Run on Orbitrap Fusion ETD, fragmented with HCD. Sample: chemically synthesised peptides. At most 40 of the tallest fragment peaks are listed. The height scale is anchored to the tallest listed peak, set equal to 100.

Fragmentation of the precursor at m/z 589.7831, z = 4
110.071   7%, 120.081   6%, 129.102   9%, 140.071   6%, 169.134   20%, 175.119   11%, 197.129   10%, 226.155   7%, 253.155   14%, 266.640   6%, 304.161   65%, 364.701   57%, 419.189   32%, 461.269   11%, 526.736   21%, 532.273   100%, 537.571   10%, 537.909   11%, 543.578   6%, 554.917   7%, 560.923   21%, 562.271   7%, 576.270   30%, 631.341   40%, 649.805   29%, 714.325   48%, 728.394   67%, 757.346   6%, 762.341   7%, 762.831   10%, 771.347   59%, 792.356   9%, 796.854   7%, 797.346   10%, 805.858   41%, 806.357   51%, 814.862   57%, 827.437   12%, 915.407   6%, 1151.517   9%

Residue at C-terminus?
R, arginine.

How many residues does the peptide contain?
Residues: 21.

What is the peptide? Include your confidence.
KPSTEGGEEHVFENSPVLDER
Match probability: 0.99

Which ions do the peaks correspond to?
imm H = 110.071, imm F = 120.081, internal PV-CO = 169.134, y1 = 175.119, internal PV = 197.129, b2 = 226.155, y4²⁺ = 266.640, y2 = 304.161, y6²⁺ = 364.701, y3 = 419.189, b10²⁺ = 526.736, y4 = 532.273, b15³⁺ = 543.578, b11²⁺ = 576.270, y5 = 631.341, b12²⁺ = 649.805, b13²⁺ = 714.325, y6 = 728.394, b14-H2O²⁺ = 762.341, b14-NH3²⁺ = 762.831, b14²⁺ = 771.347, b15-H2O²⁺ = 805.858, b15-NH3²⁺ = 806.357, b15²⁺ = 814.862, b9 = 915.407

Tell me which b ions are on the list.
b2, b9, b10, b11, b12, b13, b14 and b15.

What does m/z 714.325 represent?
The ion b13²⁺ accounts for m/z 714.325: the first 13 residues (KPSTEGGEEHVFE), charge 2+.

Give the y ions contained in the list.
y1, y2, y3, y4, y5 and y6.

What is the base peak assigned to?
The peak at m/z 532.273 is assigned to y4, which represents the last 4 residues (LDER), charge 1+.